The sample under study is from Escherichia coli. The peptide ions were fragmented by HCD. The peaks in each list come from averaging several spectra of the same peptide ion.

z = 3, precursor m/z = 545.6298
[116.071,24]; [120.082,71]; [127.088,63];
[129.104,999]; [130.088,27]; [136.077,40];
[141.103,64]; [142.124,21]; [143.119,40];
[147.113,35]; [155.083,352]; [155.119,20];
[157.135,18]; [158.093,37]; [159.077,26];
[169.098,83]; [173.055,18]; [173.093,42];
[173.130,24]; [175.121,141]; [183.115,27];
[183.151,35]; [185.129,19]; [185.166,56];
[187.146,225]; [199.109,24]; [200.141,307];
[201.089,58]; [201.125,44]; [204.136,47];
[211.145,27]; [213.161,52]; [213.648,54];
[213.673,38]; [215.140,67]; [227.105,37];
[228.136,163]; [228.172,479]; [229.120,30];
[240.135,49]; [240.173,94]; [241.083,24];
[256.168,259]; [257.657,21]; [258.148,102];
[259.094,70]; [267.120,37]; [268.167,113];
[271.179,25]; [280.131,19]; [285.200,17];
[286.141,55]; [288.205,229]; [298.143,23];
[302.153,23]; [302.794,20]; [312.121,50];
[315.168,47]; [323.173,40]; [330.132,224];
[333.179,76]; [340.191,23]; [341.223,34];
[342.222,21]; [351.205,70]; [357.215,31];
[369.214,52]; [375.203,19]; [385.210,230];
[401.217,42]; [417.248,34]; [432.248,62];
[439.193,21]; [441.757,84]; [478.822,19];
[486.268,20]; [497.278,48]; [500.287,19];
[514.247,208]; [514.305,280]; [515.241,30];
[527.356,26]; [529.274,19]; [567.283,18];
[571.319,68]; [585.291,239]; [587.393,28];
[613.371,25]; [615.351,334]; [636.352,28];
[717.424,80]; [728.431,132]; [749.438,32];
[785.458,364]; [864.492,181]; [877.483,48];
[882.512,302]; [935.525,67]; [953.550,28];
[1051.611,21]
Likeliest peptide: (+57.02)-VVEEAPAPGITPELR
Probability correct: 99%
PTMs: carbamidomethylation on the N-terminus
Matched intensity: 73%
Backbone bonds with an ion: 13 of 14
Protein: Biotin carboxylase (accC, P24182)
Position in protein: 239-253
Protein's organism: Escherichia coli
Order not fixed by the main ion series: V1-V2
Peak annotations: 127.088: internal PG-CO; 129.104: a1; 141.103: internal AP-CO; 155.083: internal PG; 158.093: y1-NH3; 169.098: internal AP; 173.093: internal EA-CO; 175.121: y1; 187.146: internal IT-CO; 199.109: internal TP; 201.089: internal EA; 201.125: internal VE-CO; 215.140: internal IT; 227.105: internal PE; 228.172: a2; 229.120: internal VE; 240.135: internal APA; 241.083: internal EE-H2O; 256.168: b2; 257.657: y4^2; 259.094: internal EE; 268.167: internal PGI; 271.179: y2-NH3; 280.131: internal EAP-H2O; 288.205: y2; 298.143: internal EAP; 312.121: internal EEA-H2O; 323.173: internal PAPG; 330.132: internal EEA; 340.191: internal PEL; 357.215: a3; 369.214: internal PGIT; 385.210: b3; 417.248: y3; 441.757: y8^2; 486.268: a4; 497.278: y4-NH3; 514.247: b4; 514.305: y4; 567.283: b5-H2O; 585.291: b5; 615.351: y5; 728.431: y6; 785.458: y7; 864.492: y8-H2O; 882.512: y8; 935.525: y9-H2O; 953.550: y9